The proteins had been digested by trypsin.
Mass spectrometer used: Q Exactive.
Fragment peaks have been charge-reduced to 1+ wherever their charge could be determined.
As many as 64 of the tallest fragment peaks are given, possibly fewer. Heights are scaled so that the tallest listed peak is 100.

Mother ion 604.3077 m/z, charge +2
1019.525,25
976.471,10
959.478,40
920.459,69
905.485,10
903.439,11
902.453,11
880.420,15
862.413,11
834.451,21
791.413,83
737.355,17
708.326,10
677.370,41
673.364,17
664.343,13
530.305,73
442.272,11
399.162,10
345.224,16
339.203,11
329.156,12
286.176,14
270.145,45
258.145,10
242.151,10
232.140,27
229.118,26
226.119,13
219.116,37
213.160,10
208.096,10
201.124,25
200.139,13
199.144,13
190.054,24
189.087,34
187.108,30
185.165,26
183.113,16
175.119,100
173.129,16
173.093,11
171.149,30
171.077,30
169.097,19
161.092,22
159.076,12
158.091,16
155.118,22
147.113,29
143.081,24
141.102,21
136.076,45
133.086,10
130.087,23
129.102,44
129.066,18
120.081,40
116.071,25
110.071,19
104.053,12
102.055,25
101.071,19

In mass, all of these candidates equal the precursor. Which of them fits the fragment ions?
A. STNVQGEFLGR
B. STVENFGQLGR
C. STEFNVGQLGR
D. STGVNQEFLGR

STVENFGQLGR, option B. How many b and y ions does each candidate match? 7 for A, 10 for B, 7 for C and 6 for D.

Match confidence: almost certain, 99%
Annotation:
175.119 → y(1)
232.140 → y(2)
345.224 → y(3)
530.305 → y(5)
677.370 → y(6)
791.413 → y(7)
920.459 → y(8)
1019.525 → y(9)
189.087 → b(2)
976.471 → b(9)
158.091 → y(1)-17
902.453 → y(8)-18
903.439 → y(8)-17
171.077 → b(2)-18
270.145 → b(3)-18
161.092 → a(2)
173.129 → int. TV-28
183.113 → int. TV-18
201.124 → int. TV
229.118 → int. VE
242.151 → int. QL
101.071 → Imm-Q
102.055 → Imm-E
120.081 → Imm-F